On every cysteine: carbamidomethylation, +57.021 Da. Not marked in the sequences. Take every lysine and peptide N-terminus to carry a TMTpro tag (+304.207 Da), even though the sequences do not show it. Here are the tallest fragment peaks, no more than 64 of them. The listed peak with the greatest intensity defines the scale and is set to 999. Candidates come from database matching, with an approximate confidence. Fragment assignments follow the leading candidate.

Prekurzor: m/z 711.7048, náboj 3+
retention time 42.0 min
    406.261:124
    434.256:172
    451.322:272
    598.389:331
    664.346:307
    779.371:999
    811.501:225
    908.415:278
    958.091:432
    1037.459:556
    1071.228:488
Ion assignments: 434.256 = b1 | 451.322 = y1 | 598.389 = y2 | 664.346 = b3 | 779.371 = b4 | 811.501 = y4 | 908.415 = b5 | 1037.459 = b6
Candidate sequences:
#1 ETEDEEERNVFK | 99%
Formula: C79[13C]14H147N19[15N]4O33
Calculated monoisotopic mass: 2132.0883 Da
Precursor mass error: +2.0 ppm
Matched intensity: 75%
Bond coverage: 8 of 11
From protein: Translational activator of cytochrome c oxidase 1 (TACO1, Q9BSH4)
Protein positions: 220-231
Taxon: Homo sapiens
Precursor neutral mass: 2132.093 Da
Residues the ladder does not order: T2-E3, E7-R8, N9-V10

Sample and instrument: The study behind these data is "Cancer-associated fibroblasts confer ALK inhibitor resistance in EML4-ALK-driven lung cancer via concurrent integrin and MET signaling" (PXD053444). Source organism: Homo sapiens. Sample details: run type: fraction series; extract: whole proteome (no phospho-enrichment); tmt channels: vehicle (DMSO) or ALK inhibitor (AL1), monoculture or coculture with fibroblasts, 4 replicates each; fraction: 04. Protease used: trypsin. Instrument: Q Exactive.